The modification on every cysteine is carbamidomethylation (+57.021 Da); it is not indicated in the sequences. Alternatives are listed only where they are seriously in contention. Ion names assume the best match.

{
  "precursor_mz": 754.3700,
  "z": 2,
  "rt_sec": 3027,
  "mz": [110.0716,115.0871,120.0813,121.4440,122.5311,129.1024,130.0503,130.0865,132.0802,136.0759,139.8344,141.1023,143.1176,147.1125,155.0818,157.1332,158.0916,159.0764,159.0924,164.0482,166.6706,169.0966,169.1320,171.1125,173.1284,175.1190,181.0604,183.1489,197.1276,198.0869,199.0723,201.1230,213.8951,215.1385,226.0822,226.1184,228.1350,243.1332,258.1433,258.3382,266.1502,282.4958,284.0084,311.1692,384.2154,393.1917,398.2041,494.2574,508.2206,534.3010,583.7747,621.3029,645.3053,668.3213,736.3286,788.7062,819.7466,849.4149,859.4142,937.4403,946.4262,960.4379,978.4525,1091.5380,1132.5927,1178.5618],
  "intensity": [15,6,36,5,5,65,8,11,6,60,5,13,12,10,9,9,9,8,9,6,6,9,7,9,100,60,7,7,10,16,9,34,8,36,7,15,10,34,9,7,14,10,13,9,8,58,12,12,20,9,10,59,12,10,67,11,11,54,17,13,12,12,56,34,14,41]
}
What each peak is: 158.0916 y1-NH3, 173.1284 a2, 175.1190 y1, 201.1230 b2, 215.1385 internal LE-CO, 228.1350 internal VQ, 243.1332 internal LE, 311.1692 b3-H2O, 393.1917 y3, 398.2041 b4-H2O, 508.2206 y4, 621.3029 y5, 645.3053 y11-NH3(2+), 736.3286 y6, 849.4149 y7, 960.4379 y8-H2O, 978.4525 y8, 1091.5380 y9, 1178.5618 y10
Peptide call: TVQSLEIDLDSMR as its M+1 isotope (likely, 65%) or TVQ(+0.98)SLEIDLDSMR (unlikely, 25%)
A deamidated peptide is hard to tell from a heavier isotope of the unmodified one.
Neutral mass: 1506.725 Da (M+1 peak)

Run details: organism=Homo sapiens. Protease for the digest: trypsin. Method used for fragmentation: HCD.